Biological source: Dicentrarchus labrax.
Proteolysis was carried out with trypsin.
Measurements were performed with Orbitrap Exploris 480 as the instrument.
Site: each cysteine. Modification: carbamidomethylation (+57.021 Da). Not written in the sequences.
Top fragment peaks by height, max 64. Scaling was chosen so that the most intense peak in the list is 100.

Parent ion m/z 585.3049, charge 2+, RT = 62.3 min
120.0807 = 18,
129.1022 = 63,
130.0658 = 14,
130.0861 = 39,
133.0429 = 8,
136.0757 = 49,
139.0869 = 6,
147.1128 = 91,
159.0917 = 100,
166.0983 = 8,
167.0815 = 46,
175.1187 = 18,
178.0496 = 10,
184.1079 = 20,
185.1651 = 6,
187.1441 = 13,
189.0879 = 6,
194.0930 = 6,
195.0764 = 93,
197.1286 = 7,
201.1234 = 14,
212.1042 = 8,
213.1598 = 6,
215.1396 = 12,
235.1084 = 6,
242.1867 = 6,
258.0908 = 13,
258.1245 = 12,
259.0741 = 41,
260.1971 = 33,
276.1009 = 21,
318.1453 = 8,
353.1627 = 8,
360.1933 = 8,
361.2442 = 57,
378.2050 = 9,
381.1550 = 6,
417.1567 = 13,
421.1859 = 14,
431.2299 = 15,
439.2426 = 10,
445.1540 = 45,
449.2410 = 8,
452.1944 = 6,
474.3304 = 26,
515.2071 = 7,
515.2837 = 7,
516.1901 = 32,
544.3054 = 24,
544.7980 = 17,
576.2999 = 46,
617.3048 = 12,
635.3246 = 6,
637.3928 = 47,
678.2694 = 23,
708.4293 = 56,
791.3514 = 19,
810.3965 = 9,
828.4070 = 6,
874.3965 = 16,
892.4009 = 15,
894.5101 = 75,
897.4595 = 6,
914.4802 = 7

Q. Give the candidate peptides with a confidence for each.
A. QM(ox)WAYITIK
Confidence: almost certain

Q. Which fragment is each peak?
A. 147.1128 is y1, 260.1971 is y2, 361.2442 is y3, 474.3304 is y4, 637.3928 is y5, 708.4293 is y6, 894.5101 is y7, 276.1009 is b2, 129.1022 is y1-H2O, 130.0861 is y1-NH3, 242.1867 is y2-H2O, 439.2426 is y7-NH3++, 212.1042 is b2-CH4SO, 258.0908 is b2-H2O, 259.0741 is b2-NH3, 445.1540 is b3-NH3, 515.2071 is b4-H2O, 516.1901 is b4-NH3, 678.2694 is b5-H2O, 791.3514 is b6-H2O, 892.4009 is b7-H2O, 576.2999 is prec-H2O++, 187.1441 is internal IT-CO, 197.1286 is internal IT-H2O, 215.1396 is internal IT, 235.1084 is internal AY, 258.1245 is internal WA, 360.1933 is internal YIT-H2O, 378.2050 is internal YIT, 421.1859 is internal WAY, 449.2410 is internal AYIT, 136.0757 is immonium Y, 159.0917 is immonium W

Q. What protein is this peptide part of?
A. Inter-alpha-trypsin inhibitor heavy chain 2 (itih2, A0A8C4NZU9), residues 589 to 597.

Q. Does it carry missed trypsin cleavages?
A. Missed sites: 0.

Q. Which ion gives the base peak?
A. m/z 159.0917 represents immonium W, namely the immonium ion of tryptophan.

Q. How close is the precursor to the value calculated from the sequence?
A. m/z calculated: 585.3048. Resulting error: +0.2 ppm.